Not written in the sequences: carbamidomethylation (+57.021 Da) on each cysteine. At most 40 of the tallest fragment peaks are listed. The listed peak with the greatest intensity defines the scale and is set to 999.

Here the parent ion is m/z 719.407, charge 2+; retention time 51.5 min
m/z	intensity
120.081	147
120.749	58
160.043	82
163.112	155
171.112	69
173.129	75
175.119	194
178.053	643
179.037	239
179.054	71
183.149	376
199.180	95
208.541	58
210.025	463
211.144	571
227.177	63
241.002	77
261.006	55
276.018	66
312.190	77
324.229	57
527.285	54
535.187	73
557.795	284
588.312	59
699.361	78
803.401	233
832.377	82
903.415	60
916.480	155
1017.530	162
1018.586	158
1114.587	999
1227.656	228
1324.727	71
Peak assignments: {"175.119": "y1", "588.312": "y5", "803.401": "y7", "916.480": "y8", "1017.530": "y9", "1114.587": "y10", "557.795": "y10²⁺", "1227.656": "y11", "1324.727": "y12", "211.144": "b2", "324.229": "b3", "183.149": "a2", "312.190": "internal LPT", "527.285": "internal PTLSQ"}
First choice: IPLPTLSQINADR, high
Mods: none; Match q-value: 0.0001; Observed mass: 1436.799 Da; Order not fixed by the main ion series: S7-Q8, I9-D12

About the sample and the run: The digest was prepared with trypsin. Setup: Q Exactive, HCD.